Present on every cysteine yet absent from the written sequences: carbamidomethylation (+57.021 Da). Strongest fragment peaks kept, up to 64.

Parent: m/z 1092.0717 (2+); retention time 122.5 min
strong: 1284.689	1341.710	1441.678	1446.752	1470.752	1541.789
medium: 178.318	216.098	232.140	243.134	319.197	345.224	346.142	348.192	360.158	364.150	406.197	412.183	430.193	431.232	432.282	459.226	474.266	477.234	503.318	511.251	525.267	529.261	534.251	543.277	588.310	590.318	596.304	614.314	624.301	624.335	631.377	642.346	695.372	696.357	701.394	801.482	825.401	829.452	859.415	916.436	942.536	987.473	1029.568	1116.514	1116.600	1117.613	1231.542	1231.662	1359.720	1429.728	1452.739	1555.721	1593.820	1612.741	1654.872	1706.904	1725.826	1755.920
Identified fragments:
- y2, 232.14
- y3, 345.22
- y4, 474.27
- y5, 588.31
- y6, 701.39
- y7, 829.45
- y8, 942.54
- y9, 1029.57
- y10, 1116.60
- y12, 1284.69
- y13, 1341.71
- y14, 1470.75
- y15, 1541.79
- y16, 1654.87
- y17, 1755.92
- b5, 529.26
- b6, 642.35
- y14-H2O, 1452.74
- b5-H2O, 511.25
- b6-H2O, 624.34
- b7-H2O, 695.37
- b7-NH3, 696.36
- b8-NH3, 825.40
- NT internal, 216.10
- EI internal, 243.13
- DVNT internal, 430.19
- y10+i, 1117.61
Shortlist:
* VDVNTLAEGPASSLQLNEIGR	99%
Share of listed intensity explained: 53%
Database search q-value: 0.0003
Precursor neutral mass: 2182.129 Da
Looks chimeric with: IMDVLGNPIDEAGPIDTEER [z=2] - b3 360.16, b4 459.23, y4 534.25, y7 859.42, y8 916.44, y9 987.47, y10 1116.51, y11 1231.54, y13 1441.68, y14 1555.72, y15 1612.74, y16 1725.83

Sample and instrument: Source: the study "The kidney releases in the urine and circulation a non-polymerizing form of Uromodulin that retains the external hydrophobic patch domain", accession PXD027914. Sample conditions: organism: Homo sapiens; method: Orbitrap Fusion Lumos, trypsin digest, EThcD. Protease used: trypsin. The method of fragmentation was HCD.